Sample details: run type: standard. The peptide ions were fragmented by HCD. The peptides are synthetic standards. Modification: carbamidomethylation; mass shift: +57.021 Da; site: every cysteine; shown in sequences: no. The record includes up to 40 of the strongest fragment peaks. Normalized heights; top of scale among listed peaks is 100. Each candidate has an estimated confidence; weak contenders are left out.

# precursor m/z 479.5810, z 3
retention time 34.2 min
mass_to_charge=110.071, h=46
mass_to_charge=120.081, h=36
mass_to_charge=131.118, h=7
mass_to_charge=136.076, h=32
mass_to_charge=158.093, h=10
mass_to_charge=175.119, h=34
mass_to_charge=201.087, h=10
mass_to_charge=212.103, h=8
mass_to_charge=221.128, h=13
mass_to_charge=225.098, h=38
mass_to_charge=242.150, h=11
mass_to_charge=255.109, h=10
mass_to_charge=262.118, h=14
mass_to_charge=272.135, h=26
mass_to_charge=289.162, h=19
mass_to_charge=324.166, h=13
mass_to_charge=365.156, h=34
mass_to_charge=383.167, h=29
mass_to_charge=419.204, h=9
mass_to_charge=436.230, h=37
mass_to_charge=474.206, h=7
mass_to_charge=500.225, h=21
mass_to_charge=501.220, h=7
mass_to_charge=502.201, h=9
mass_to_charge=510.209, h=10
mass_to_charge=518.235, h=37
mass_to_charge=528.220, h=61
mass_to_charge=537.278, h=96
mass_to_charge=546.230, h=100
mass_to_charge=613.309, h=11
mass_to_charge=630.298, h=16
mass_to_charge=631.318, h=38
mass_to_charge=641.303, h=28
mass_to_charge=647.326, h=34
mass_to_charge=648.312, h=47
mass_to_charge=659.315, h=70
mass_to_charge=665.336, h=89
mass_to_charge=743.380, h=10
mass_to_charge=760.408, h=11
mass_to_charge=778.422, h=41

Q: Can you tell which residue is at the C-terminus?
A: Arginine, R.

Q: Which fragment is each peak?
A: 175.119 [y1 +R] | 289.162 [y2 +N] | 436.230 [y3 +F] | 537.278 [y4 +T] | 665.336 [y5 +Q] | 778.422 [y6 +L] | 225.098 [b2 +HS] | 383.167 [b4 +GT] | 546.230 [b5 +Y] | 659.315 [b6 +I] | 158.093 [y1-NH3] | 272.135 [y2-NH3] | 419.204 [y3-NH3] | 647.326 [y5-H2O] | 648.312 [y5-NH3] | 324.166 [y5-H2O^2+] | 760.408 [y6-H2O] | 365.156 [b4-H2O] | 528.220 [b5-H2O] | 641.303 [b6-H2O] | 518.235 [a5] | 631.318 [a6] | 242.150 [internal LQ] | 262.118 [internal FN] | 110.071 [imm(H)] | 120.081 [imm(F)] | 136.076 [imm(Y)]

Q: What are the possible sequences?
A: HSGTYILQTFNR
Confidence in the match: very strong, 99%
Other possibilities: none in contention